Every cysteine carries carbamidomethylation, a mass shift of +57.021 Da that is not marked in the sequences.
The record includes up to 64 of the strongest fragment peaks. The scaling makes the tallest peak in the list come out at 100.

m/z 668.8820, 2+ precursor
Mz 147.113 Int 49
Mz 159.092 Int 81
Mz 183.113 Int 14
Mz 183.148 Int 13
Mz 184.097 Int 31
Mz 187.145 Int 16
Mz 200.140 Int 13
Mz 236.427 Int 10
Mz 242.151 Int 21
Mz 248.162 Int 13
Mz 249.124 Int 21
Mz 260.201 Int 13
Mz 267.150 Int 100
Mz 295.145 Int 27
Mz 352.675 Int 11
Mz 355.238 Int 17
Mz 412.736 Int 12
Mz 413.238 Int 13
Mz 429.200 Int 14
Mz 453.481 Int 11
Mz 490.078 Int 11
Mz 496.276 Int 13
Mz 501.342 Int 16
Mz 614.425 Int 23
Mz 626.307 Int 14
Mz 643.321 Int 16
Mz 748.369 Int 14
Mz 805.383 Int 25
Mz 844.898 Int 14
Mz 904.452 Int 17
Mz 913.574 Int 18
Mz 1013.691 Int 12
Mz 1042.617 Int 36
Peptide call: FFEDAIIQIIK (confidence 0.99)
Formula: C65H101N13O17
Precursor mass error: +4.2 ppm
Share of listed intensity explained: 45%
Backbone bonds with an ion: 6 of 10
Neutral mass: 1335.749 Da
Ions assigned: 147.113 [y1], 260.201 [y2], 267.150 [a2], 295.145 [b2], 355.238 [int. IIQ], 413.238 [int. DAII], 429.200 [int. EDAI], 501.342 [y4], 614.425 [y5], 913.574 [y8], 1042.617 [y9]

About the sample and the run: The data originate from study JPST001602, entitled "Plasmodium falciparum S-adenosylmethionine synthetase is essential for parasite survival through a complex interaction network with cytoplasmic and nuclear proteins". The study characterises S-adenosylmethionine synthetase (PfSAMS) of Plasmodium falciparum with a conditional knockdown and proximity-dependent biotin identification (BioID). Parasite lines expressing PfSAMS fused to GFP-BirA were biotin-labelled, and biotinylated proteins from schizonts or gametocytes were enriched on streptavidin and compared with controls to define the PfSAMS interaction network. Sample details: organism: Plasmodium falciparum; strain: NF54; extract: streptavidin pull-down of biotinylated proteins; method: nanoLC-MS/MS Orbitrap Exploris 480 DDA positive mode. Cleavage enzyme: trypsin. Fragmentation was carried out by HCD.